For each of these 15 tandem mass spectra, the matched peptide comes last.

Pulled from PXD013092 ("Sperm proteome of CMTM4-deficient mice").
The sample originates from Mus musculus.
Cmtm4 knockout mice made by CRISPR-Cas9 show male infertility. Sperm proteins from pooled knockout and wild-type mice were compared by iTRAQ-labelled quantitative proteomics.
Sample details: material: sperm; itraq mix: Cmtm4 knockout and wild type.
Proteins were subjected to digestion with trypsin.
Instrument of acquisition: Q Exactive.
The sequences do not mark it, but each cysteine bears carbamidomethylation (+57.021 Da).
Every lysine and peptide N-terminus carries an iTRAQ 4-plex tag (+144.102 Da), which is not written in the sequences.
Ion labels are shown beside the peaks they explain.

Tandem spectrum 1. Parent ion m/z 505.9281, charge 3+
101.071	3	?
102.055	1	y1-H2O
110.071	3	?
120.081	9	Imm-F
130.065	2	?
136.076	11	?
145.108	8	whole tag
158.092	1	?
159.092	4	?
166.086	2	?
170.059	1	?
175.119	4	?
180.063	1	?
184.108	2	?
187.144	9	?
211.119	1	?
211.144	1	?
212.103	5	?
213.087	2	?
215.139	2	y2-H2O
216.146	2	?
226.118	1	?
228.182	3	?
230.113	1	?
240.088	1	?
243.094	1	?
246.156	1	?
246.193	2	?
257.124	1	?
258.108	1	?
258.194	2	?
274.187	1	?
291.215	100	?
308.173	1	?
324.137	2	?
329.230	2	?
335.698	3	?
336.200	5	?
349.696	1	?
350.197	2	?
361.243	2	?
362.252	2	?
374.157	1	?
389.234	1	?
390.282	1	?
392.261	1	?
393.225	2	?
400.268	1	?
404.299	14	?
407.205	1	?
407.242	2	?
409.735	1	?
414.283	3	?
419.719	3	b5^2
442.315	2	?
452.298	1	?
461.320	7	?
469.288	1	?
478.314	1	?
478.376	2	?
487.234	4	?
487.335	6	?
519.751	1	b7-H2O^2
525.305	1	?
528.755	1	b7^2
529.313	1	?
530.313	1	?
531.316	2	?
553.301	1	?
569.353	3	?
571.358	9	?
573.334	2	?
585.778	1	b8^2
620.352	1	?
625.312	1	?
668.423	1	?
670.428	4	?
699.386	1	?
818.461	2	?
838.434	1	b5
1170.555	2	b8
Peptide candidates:
1. RFNEFMSNILT: 85%
2. another sequence or form: 15%

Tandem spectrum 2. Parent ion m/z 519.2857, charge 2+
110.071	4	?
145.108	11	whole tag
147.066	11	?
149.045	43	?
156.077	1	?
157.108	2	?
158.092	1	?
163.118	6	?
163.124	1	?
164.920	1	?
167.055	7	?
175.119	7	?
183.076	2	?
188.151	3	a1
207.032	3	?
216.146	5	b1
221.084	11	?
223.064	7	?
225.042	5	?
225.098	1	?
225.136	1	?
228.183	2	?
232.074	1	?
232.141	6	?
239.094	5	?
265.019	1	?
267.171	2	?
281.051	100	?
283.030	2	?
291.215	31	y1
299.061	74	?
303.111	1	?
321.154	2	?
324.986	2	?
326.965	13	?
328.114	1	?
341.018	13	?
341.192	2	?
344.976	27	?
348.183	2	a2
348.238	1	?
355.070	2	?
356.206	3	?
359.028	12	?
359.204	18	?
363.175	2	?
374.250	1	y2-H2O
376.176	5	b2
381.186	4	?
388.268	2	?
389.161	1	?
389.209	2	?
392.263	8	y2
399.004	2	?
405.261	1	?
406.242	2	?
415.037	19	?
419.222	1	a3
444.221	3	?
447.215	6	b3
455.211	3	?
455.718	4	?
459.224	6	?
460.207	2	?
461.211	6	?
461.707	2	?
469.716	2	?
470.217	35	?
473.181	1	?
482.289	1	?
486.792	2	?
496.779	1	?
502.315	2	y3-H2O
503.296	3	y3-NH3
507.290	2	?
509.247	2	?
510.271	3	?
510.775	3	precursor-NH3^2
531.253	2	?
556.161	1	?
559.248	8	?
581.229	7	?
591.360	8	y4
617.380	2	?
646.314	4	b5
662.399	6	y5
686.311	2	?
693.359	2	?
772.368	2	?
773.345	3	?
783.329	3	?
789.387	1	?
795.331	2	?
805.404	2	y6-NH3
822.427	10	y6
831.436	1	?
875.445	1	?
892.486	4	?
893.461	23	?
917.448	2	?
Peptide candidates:
1. ACAAQTK: 90%

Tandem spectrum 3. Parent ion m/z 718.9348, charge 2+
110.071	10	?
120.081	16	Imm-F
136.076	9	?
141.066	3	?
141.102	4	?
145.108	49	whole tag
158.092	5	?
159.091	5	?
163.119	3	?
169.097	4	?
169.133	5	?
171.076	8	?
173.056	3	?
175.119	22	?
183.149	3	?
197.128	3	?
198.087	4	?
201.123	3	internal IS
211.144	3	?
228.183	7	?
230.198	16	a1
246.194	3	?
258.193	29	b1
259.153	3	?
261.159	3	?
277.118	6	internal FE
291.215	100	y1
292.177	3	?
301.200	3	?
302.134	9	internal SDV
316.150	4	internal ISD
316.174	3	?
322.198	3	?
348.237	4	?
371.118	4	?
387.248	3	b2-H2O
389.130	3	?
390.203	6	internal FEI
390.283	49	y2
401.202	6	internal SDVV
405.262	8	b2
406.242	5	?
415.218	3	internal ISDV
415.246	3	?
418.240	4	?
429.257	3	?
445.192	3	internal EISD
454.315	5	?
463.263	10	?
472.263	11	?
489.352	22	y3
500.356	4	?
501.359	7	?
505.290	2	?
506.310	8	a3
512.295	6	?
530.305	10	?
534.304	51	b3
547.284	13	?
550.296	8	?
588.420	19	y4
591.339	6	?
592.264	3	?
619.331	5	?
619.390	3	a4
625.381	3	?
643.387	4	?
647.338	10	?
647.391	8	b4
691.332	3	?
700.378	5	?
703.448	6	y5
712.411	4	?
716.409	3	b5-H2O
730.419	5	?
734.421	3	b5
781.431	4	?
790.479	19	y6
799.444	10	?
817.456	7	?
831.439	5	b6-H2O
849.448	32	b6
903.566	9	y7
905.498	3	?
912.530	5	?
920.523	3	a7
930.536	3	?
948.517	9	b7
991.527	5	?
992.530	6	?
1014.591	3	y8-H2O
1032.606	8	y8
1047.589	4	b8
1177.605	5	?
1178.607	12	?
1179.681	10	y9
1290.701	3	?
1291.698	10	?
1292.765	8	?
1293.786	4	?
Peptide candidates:
1. LFEISDVVVK: 99%

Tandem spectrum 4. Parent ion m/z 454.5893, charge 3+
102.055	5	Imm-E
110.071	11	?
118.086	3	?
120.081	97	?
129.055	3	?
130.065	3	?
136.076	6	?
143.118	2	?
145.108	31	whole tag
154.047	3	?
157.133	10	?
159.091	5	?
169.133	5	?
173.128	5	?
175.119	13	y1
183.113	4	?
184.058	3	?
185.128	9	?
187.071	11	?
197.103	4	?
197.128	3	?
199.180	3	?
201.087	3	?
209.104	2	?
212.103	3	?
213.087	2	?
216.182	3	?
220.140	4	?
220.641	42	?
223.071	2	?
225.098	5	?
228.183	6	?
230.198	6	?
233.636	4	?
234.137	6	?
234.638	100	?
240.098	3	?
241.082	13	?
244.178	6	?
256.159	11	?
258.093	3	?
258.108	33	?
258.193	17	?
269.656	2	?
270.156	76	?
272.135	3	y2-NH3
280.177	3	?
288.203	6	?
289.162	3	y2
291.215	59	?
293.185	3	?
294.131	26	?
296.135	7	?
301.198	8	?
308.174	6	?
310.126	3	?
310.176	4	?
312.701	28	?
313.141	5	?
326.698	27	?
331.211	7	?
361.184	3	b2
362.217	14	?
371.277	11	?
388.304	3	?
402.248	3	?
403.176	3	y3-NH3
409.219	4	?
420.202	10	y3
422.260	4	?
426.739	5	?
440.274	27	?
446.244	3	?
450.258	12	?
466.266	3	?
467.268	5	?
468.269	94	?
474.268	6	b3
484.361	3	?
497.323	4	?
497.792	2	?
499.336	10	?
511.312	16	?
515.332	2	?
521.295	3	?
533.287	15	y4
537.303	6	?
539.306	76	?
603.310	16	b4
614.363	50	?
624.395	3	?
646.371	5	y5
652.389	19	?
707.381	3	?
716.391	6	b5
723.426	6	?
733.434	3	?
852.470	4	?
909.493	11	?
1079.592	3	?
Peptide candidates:
1. DTLELLLMNR: 90%

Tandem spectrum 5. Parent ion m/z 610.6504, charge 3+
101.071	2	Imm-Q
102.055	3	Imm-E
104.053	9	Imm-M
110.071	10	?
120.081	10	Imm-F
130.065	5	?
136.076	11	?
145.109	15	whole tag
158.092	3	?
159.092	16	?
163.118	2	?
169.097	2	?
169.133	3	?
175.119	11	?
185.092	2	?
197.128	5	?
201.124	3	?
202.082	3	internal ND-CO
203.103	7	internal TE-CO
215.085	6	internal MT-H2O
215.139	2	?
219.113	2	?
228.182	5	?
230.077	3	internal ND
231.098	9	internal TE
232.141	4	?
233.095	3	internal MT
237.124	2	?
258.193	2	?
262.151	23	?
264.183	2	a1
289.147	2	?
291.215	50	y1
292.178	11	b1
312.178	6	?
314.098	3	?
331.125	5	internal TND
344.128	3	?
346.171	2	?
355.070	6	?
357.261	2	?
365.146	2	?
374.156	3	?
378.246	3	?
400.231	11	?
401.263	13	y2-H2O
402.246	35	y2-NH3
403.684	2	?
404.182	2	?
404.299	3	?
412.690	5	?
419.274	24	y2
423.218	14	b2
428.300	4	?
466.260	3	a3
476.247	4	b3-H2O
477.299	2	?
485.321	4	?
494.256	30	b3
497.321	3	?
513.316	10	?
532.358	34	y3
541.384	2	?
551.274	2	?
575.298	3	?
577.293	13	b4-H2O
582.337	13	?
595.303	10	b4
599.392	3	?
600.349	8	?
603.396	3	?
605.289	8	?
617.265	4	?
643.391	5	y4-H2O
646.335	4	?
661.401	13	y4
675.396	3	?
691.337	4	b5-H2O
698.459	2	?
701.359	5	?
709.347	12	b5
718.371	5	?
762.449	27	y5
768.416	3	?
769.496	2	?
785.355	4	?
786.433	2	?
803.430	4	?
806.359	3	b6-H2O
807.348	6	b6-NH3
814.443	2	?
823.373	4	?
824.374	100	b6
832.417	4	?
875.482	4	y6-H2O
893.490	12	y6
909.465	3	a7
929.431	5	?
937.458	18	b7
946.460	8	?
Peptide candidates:
1. FMATNDLMTELQK: 99%

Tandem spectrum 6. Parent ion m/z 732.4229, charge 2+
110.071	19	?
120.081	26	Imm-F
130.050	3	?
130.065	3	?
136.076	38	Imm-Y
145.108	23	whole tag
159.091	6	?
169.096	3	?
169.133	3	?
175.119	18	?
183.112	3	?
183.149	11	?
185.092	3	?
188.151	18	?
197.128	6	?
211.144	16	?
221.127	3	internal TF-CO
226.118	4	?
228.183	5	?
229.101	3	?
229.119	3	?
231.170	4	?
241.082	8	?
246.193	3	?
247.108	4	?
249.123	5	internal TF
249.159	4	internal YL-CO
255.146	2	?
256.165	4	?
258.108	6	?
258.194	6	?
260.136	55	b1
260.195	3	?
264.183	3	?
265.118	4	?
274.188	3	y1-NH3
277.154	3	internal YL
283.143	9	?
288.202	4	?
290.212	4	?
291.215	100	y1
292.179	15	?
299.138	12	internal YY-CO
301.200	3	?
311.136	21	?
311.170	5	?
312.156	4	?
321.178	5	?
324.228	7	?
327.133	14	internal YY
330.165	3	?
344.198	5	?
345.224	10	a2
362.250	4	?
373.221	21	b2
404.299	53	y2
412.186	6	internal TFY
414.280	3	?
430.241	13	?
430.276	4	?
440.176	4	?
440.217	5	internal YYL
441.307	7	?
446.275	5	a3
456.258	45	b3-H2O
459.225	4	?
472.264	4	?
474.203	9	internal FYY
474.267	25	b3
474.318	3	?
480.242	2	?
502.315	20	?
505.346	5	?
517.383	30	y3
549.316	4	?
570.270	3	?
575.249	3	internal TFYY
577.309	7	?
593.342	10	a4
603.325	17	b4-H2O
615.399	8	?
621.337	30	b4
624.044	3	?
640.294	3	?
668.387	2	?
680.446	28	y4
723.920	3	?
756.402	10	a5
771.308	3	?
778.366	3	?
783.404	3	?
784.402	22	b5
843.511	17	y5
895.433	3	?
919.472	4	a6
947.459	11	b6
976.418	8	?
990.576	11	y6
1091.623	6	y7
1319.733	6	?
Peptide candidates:
1. DLTFYYLIK: 99%

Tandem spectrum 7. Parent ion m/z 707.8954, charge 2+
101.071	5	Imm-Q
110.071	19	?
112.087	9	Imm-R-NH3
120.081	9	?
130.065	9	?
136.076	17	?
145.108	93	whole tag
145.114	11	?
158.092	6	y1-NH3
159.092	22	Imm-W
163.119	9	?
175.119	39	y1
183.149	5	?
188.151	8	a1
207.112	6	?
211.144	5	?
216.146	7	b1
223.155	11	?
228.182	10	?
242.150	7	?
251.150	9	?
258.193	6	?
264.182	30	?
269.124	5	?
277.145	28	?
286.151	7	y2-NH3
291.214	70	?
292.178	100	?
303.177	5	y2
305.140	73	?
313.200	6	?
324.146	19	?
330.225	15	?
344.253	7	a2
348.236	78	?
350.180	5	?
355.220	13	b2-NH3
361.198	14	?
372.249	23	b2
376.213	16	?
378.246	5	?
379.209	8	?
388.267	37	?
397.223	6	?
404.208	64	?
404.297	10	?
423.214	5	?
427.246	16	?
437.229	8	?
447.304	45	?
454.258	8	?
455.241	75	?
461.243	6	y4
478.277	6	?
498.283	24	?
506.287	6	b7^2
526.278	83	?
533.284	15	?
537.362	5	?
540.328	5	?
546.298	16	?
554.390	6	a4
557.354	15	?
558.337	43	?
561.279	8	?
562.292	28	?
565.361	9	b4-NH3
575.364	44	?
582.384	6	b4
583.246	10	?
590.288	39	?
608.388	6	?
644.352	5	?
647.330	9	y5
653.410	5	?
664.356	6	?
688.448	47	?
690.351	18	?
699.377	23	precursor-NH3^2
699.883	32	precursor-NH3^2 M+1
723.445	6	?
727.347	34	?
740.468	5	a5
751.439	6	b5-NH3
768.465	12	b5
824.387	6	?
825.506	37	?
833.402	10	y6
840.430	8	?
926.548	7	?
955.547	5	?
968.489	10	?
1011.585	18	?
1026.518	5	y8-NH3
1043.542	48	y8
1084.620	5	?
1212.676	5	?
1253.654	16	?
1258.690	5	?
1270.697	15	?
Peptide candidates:
1. ARPIWWGTQR: 90%

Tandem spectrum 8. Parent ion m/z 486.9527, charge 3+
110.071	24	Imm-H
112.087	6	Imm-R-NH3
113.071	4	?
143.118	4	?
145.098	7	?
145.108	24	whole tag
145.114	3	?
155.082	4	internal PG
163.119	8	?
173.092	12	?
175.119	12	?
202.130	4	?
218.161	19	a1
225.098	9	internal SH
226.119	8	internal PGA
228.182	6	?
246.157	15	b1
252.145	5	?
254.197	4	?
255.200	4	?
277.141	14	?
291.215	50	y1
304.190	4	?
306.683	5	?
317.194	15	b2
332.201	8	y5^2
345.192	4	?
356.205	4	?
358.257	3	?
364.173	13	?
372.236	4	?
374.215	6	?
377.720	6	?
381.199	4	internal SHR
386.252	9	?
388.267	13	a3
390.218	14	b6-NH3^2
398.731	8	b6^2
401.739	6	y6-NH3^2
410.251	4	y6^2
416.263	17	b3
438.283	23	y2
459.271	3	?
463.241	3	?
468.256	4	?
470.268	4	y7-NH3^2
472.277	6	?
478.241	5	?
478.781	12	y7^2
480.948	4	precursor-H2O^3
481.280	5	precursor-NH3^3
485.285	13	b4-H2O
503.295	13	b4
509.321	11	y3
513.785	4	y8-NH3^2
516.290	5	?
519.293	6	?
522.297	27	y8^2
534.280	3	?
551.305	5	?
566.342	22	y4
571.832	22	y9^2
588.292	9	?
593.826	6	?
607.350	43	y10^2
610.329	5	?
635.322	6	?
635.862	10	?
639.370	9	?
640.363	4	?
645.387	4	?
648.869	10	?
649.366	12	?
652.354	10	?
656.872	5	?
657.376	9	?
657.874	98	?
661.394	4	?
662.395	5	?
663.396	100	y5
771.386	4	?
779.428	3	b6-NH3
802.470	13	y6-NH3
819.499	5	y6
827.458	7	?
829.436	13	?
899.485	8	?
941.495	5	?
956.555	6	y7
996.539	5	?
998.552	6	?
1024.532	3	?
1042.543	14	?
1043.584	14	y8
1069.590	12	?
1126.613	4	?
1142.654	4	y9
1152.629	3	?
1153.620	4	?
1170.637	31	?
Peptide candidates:
1. TAVSHRPGAFK: 99%

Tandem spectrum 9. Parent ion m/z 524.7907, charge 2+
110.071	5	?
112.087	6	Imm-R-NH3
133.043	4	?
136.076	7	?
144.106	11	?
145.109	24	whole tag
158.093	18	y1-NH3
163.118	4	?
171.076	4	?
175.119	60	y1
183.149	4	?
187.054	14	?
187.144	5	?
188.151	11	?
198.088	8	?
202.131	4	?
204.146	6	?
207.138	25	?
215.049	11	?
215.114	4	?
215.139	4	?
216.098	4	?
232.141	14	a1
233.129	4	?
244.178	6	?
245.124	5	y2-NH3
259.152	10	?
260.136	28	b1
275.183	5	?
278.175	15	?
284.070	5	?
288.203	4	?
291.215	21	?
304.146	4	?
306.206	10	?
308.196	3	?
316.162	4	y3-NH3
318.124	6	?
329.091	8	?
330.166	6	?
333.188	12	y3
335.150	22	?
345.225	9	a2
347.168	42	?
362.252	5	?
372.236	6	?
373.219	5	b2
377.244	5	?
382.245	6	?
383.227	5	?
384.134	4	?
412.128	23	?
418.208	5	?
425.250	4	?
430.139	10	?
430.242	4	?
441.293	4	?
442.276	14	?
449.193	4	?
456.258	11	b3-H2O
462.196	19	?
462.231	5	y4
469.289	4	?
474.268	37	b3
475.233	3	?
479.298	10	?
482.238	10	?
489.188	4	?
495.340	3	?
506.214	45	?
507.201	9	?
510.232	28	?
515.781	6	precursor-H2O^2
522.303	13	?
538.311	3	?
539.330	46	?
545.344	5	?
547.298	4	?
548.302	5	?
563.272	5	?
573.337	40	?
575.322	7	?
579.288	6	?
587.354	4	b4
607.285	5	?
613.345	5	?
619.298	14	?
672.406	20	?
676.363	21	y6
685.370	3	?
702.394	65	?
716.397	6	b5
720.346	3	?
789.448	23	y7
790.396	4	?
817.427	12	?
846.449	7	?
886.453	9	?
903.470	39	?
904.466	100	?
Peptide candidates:
1. DITLEASR: 98%

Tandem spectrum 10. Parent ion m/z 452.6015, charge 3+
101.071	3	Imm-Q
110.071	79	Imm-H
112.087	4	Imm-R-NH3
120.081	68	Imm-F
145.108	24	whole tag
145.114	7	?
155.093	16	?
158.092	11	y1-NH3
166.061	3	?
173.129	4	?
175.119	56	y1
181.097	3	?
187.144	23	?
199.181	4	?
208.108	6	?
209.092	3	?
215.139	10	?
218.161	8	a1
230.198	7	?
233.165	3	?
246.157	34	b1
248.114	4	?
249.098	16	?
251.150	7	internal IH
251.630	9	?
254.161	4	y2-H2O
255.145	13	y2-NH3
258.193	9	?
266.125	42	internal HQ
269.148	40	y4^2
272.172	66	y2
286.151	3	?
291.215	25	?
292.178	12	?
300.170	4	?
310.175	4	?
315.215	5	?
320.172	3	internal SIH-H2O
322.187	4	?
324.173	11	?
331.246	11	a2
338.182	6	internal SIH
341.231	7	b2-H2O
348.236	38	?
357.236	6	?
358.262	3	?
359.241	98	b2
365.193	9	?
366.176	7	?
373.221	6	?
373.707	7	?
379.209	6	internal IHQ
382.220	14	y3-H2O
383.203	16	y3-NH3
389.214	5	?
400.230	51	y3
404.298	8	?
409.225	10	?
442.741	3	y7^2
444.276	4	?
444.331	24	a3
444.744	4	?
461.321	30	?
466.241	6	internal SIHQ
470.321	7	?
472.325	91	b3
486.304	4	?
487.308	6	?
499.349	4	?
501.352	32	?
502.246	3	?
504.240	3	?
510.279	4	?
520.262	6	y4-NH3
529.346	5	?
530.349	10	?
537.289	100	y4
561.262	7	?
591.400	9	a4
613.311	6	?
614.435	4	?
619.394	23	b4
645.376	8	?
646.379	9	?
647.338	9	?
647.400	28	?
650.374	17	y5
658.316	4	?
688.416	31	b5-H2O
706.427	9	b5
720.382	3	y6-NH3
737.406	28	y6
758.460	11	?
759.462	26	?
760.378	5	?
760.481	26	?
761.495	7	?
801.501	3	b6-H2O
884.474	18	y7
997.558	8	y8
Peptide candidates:
1. TIIFSIHQPR: 99%

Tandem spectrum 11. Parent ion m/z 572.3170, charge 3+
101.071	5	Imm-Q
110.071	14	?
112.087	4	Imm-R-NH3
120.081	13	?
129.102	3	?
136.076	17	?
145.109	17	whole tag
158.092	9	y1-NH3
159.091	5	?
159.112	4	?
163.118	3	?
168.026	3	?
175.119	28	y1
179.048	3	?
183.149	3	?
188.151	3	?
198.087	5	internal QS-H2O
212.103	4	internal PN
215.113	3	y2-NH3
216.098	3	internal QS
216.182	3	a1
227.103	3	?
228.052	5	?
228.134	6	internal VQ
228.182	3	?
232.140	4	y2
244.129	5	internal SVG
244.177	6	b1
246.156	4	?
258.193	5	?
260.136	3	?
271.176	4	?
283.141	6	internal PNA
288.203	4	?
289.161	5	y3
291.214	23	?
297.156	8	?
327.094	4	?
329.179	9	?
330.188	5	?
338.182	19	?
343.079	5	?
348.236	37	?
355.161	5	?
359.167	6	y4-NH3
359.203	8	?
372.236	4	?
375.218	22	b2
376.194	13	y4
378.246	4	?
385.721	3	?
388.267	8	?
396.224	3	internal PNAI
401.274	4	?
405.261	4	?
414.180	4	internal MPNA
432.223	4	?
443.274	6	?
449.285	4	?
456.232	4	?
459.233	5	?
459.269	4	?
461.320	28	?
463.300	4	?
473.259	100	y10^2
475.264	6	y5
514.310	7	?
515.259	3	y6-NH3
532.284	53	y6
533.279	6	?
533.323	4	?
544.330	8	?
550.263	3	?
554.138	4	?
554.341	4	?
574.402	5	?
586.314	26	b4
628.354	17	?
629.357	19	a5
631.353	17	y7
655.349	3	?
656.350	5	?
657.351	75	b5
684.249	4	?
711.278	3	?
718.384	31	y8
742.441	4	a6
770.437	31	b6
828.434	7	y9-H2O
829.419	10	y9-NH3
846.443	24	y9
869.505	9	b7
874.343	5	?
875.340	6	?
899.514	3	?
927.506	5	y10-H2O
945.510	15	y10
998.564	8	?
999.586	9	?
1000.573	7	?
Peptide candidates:
1. VMPNAIVQSVGVSGGR: 99%

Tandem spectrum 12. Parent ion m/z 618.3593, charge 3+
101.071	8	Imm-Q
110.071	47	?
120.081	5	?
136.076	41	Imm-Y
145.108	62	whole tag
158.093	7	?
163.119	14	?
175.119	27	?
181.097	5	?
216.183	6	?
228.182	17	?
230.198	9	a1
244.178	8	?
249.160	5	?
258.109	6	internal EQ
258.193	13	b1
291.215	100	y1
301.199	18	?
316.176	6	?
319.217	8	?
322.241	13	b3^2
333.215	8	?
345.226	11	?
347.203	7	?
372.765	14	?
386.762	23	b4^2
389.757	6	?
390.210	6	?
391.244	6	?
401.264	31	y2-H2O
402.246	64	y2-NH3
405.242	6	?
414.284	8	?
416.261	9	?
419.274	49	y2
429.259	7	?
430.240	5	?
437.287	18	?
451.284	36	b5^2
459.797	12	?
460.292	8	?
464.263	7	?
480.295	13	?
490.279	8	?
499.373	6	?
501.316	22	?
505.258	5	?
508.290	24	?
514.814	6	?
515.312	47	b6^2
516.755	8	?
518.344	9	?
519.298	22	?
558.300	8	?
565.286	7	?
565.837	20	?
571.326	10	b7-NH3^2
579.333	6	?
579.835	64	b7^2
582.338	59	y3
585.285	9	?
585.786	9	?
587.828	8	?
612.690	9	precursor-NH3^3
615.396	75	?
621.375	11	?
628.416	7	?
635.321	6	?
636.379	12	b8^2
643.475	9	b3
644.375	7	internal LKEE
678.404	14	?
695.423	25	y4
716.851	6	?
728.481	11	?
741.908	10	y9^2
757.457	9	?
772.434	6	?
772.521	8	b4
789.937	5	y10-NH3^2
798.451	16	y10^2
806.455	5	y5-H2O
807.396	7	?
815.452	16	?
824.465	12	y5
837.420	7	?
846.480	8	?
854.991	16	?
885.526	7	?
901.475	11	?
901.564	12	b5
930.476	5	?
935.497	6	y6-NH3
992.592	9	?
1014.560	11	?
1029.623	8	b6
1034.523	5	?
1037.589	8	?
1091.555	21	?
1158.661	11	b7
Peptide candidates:
1. ILKEEQELYQK: 99%

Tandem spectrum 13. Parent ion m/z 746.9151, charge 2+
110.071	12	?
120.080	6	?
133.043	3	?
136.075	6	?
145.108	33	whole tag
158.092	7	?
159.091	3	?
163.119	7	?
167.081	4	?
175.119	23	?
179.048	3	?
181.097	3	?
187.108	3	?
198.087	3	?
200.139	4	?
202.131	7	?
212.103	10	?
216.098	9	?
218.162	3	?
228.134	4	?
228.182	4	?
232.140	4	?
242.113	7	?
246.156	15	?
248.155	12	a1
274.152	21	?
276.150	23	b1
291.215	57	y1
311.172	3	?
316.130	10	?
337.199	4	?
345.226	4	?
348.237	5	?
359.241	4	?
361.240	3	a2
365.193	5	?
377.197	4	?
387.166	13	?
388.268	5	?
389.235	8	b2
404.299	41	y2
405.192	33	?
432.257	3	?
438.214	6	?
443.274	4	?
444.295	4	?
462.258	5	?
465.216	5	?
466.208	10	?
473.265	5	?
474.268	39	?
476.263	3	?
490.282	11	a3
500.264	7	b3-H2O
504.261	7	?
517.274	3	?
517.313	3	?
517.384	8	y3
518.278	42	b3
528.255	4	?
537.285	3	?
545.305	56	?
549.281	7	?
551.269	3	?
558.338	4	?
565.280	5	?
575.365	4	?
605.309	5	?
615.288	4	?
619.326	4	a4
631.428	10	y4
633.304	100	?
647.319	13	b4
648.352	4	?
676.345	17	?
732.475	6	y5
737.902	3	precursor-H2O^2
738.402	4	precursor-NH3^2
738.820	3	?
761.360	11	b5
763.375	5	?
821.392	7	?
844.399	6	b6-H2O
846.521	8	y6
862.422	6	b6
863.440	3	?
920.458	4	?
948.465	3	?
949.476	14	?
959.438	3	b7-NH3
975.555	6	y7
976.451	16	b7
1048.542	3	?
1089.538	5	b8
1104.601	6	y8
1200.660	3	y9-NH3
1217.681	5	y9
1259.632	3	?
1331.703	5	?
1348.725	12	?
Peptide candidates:
1. MLEENTNILK: 99%

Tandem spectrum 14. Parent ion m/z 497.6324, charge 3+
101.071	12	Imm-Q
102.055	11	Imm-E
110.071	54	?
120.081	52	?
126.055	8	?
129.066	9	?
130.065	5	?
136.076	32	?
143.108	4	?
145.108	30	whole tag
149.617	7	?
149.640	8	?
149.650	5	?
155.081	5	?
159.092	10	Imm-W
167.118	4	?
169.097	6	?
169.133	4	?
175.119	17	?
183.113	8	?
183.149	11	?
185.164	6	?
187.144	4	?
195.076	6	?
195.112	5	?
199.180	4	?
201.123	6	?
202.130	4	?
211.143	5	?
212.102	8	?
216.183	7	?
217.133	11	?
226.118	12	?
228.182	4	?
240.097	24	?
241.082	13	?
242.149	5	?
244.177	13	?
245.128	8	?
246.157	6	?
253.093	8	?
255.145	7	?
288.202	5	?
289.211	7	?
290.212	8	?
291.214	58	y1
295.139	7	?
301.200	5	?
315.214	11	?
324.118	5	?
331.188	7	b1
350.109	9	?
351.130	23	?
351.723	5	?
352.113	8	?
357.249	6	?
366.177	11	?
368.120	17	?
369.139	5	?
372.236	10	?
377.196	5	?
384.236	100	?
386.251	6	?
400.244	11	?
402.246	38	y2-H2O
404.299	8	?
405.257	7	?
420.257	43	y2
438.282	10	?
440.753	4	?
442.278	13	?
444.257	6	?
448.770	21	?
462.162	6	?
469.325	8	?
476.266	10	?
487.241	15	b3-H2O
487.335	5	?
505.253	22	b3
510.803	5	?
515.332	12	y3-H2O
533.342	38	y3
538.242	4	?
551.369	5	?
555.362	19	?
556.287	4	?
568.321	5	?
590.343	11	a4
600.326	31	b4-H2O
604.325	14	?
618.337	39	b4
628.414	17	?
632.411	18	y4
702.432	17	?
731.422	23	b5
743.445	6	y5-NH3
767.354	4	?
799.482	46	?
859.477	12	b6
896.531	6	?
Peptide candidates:
1. WSSLLQVIEK: 99%

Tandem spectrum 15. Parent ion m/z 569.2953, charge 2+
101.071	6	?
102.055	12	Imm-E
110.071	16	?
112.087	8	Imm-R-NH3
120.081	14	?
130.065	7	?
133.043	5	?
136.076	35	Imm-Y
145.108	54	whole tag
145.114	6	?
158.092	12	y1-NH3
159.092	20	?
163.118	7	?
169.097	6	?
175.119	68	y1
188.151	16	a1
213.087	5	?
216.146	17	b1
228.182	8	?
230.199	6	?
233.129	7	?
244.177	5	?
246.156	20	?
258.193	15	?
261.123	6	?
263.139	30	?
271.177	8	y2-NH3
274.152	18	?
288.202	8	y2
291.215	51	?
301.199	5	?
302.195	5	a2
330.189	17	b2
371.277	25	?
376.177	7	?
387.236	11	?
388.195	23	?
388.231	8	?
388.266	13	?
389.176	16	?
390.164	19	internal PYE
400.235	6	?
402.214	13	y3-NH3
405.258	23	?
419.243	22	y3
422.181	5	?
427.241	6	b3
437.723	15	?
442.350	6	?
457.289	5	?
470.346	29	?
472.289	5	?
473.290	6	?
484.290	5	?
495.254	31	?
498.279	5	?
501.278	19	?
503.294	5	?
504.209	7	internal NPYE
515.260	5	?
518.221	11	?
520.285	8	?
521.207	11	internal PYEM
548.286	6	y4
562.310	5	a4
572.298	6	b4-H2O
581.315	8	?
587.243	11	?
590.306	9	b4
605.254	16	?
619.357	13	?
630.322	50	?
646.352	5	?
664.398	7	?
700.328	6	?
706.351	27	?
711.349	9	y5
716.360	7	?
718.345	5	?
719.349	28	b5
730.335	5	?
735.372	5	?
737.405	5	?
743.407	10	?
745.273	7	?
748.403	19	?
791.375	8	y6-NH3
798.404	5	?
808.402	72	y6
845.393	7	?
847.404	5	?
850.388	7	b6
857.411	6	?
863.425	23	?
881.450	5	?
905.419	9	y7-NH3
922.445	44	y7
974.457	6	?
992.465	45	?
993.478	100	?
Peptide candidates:
1. ANPYEMIR: 99%